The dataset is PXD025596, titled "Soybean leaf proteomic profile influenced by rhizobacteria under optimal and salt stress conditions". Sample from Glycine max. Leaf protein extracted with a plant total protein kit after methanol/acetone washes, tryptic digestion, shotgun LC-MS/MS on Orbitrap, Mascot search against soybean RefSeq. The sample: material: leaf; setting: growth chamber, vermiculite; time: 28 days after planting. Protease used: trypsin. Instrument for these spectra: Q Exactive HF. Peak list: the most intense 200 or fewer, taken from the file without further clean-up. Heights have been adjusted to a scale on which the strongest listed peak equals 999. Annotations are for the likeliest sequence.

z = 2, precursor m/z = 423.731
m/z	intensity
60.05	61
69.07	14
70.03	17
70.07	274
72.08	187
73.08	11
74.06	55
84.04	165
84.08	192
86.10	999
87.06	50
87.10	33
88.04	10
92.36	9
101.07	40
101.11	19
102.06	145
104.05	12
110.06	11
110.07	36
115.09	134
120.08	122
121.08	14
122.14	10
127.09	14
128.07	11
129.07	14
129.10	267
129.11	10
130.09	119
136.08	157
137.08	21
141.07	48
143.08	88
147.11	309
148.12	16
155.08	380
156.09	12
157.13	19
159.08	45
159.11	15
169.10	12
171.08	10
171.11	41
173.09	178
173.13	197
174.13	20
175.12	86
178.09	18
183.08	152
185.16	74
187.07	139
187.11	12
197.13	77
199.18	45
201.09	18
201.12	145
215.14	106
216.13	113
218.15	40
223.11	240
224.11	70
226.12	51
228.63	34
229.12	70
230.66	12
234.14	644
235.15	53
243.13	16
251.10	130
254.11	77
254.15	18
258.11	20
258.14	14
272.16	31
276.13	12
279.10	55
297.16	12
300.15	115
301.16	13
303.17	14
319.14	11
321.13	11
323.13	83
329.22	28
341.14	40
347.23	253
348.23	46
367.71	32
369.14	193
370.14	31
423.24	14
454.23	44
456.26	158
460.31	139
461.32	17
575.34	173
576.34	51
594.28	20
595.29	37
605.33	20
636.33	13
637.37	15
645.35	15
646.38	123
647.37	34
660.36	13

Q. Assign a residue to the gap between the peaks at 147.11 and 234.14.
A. The residue matching the gap of 87.03 is serine (S), residue mass 87.03.

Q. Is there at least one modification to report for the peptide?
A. No, there is none to report.

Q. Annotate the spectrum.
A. 147.11 y1 +K, 234.14 y2 +S, 347.23 y3 +I, 460.31 y4 +I, 230.66 y4^2, 575.34 y5 +D, 646.38 y6 +A, 201.09 b2 +EA, 129.10 y1-H2O, 130.09 y1-NH3, 216.13 y2-H2O, 329.22 y3-H2O, 183.08 b2-H2O, 254.11 b3-H2O, 369.14 b4-H2O, 102.06 a1, 173.09 a2, 115.09 internal AA-CO, 143.08 internal AA, 159.08 internal AD-CO, 173.13 internal IS-CO, 187.07 internal AD, 201.12 internal IS, 229.12 internal DI, 258.11 internal AAD, 300.15 internal ADI, 60.05 imm. S, 84.04 imm. E-H2O, 84.08 imm. K-NH3, 86.10 imm. L/I, 88.04 imm. D, 101.11 imm. K, 87.10 imm. L/I isotope, 148.12 y1 isotope, 174.13 internal IS-CO isotope, 235.15 y2 isotope, 301.16 internal ADI isotope, 348.23 y3 isotope, 370.14 b4-H2O isotope, 461.32 y4 isotope, 576.34 y5 isotope

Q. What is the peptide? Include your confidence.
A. EAADIISK
Match confidence: almost certain, 99%

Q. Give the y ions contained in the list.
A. y1, y2, y3, y4, y5 and y6.

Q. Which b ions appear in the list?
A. b2.